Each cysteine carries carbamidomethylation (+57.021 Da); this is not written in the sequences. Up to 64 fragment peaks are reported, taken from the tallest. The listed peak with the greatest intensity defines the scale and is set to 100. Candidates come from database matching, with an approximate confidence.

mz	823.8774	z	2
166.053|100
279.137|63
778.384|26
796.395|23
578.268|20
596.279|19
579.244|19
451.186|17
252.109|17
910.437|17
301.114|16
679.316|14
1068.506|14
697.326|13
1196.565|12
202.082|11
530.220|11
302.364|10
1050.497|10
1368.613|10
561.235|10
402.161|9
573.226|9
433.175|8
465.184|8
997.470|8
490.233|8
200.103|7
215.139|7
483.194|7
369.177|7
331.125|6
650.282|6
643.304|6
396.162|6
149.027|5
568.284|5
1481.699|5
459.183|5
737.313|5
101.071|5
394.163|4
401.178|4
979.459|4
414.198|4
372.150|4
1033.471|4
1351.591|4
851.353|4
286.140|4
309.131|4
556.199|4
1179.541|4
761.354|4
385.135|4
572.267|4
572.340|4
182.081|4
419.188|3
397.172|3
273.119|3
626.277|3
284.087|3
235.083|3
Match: NHGSSITVNSAQGDLM(ox)
Confidence: 99%
Other possibilities: none
Modified residues: oxidation on M16; Formula: C65H107N21O27S; Calculated monoisotopic mass: 1645.7366 Da; Mass error: +2.2 ppm; Bonds covered: 14 of 15; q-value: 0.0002; Source protein: Lpg1974 family pore-forming outer membrane protein (O6C86_10850, A0AAP3HGA8); Position in protein: 102-117; Protein's organism: Legionella pneumophila; Order not shown by the fragments: N1-H2
Explained peaks: 101.071 imm Q, 166.053 y1+, 200.103 AQ internal, 202.082 NS internal, 215.139 y2-CH4SO+, 235.083 b2-NH3+, 252.109 b2+, 273.119 NSA internal, 279.137 y2+, 286.140 GDL internal, 301.114 QGD internal, 309.131 b3+, 372.150 AQGD internal, 394.163 y3+, 396.162 b4+, 401.178 NSAQ internal, 414.198 QGDL internal, 433.175 y4-H2O+, 451.186 y4+, 465.184 b5-H2O+, 483.194 b5+, 490.233 b10-H2O++, 561.235 y5-H2O+, 568.284 a6+, 578.268 b6-H2O+, 579.244 y5+, 596.279 b6+, 650.282 y6+, 679.316 b7-H2O+, 697.326 b7+, 737.313 y7+, 778.384 b8-H2O+, 796.395 b8+, 851.353 y8+, 910.437 b9+, 979.459 b10-H2O+, 997.470 b10+, 1033.471 y10-H2O+, 1050.497 b11-H2O+, 1068.506 b11+, 1179.541 b12-NH3+, 1196.565 b12+, 1351.591 b14-NH3+, 1368.613 b14+, 1481.699 b15+

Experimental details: This sample is of Legionella pneumophila origin. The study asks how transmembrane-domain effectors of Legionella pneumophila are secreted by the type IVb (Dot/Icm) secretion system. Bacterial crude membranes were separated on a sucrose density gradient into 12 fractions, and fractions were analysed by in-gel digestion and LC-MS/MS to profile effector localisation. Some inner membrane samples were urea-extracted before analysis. The sample was digested using trypsin. MS instrument: Q Exactive | fragmentation: HCD.